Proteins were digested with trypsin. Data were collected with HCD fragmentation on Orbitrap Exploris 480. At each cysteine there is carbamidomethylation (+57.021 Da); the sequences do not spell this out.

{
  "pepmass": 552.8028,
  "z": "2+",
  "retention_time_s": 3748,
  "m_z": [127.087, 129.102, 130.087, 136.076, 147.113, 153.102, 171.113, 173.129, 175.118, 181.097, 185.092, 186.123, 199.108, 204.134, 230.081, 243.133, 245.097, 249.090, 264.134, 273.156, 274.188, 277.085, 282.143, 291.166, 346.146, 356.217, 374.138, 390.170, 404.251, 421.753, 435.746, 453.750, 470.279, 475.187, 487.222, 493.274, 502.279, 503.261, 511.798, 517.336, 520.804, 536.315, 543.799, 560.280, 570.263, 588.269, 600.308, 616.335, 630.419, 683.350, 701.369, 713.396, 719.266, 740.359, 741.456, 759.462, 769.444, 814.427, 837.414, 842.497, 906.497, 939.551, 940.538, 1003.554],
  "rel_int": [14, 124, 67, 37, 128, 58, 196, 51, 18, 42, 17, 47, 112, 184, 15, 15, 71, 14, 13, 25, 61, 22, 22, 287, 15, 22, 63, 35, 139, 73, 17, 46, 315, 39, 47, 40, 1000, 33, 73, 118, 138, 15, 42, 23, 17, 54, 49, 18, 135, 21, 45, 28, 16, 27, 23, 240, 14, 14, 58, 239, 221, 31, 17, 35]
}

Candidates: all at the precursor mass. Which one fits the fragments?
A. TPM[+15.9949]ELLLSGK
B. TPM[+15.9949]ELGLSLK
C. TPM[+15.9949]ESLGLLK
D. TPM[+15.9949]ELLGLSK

A, which is TPM[+15.9949]ELLLSGK. Matched b and y ion counts: 15 for A, 12 for B, 10 for C and 13 for D.

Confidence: 99%
Peak assignments:
| m/z | ion |
|---|---|
| 502.279 | y9++ |
| 470.279 | y9-CH4SO++ |
| 291.166 | y3 |
| 759.462 | y7 |
| 842.497 | y8-CH4SO |
| 906.497 | y8 |
| 171.113 | a2 |
| 204.134 | y2 |
| 404.251 | y4 |
| 520.804 | precursor-CH4SO++ |
| 630.419 | y6 |
| 147.113 | y1 |
| 129.102 | y1-H2O |
| 517.336 | y5 |
| 199.108 | b2 |
| 421.753 | y8-CH4SO++ |
| 245.097 | internal PM[+15.9949] |
| 130.087 | y1-NH3 |
| 374.138 | internal PM[+15.9949]E |
| 588.269 | b5 |
| 600.308 | internal PM[+15.9949]ELL |
| 186.123 | y2-H2O |
| 487.222 | internal PM[+15.9949]EL |
| 453.750 | y8++ |
| 543.799 | precursor-H2O++ |
| 181.097 | b2-H2O |
| 493.274 | y9-H2O++ |
| 475.187 | b4 |
| 1003.554 | y9 |
| 390.170 | internal M[+15.9949]EL |
| 939.551 | y9-CH4SO |
| 713.396 | internal PM[+15.9949]ELLL |
| 273.156 | y3-H2O |
| 741.456 | y7-H2O |
| 277.085 | internal M[+15.9949]E |
| 282.143 | b3-CH4SO |
| 356.217 | internal ELL |
| 683.350 | b6-H2O |
| 570.263 | b5-H2O |
| 243.133 | internal EL |
| 346.146 | b3 |
| 249.090 | internal M[+15.9949]E-CO |